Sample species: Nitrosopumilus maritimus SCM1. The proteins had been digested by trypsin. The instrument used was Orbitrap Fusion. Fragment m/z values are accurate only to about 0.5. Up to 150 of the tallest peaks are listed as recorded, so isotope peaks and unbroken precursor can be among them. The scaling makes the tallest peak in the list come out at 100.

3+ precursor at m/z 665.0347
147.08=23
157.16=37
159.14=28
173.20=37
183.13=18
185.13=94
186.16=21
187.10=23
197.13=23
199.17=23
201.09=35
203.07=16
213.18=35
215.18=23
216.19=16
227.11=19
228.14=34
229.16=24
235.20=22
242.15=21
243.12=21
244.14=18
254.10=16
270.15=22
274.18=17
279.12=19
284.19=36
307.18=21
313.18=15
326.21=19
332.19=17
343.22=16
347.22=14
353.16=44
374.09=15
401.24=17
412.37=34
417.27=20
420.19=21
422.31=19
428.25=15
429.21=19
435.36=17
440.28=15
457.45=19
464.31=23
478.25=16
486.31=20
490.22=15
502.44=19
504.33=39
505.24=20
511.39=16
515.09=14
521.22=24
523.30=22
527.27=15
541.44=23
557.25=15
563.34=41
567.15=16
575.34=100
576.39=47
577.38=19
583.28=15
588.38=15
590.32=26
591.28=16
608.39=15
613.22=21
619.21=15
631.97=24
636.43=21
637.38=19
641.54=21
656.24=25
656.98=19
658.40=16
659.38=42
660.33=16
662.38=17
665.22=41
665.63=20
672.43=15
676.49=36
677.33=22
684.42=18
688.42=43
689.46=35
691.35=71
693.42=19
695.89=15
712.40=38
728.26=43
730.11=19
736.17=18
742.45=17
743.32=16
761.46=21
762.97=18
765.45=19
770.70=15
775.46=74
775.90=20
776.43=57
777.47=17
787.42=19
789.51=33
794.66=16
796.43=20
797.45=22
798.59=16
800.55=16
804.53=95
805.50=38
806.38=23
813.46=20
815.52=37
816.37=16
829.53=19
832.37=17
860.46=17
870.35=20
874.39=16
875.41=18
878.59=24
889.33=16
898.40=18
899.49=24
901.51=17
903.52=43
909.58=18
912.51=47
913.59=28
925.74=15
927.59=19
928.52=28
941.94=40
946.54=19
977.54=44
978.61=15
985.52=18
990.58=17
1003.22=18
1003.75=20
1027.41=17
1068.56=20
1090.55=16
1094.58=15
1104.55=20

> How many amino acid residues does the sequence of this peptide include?
18 residues.

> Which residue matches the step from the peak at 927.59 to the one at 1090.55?
The spacing of 162.96 matches tyrosine (Y), whose residue mass is 163.06.

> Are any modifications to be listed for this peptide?
None to report.

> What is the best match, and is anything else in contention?
VIIEGTLSNYVITQDSLK (firm)

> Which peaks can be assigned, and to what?
804.53 y7; 185.13 a2; 691.35 y6; 903.52 y8; 659.38 precursor-H2O³⁺; 805.50 y7+i; 213.18 b2; 590.32 y5; 464.31 b9²⁺; 147.08 y1; 613.22 b6; 813.46 b8; 927.59 b9; 326.21 b3; 1090.55 b10; 347.22 y3

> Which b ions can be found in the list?
b2, b3, b6, b8, b9 and b10.

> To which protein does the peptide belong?
Uncharacterized protein (Nmar_0627, A9A394), residues 125 to 142.

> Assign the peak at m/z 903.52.
m/z 903.52 is identified as y8, representing the last 8 residues (VITQDSLK), charge 1+.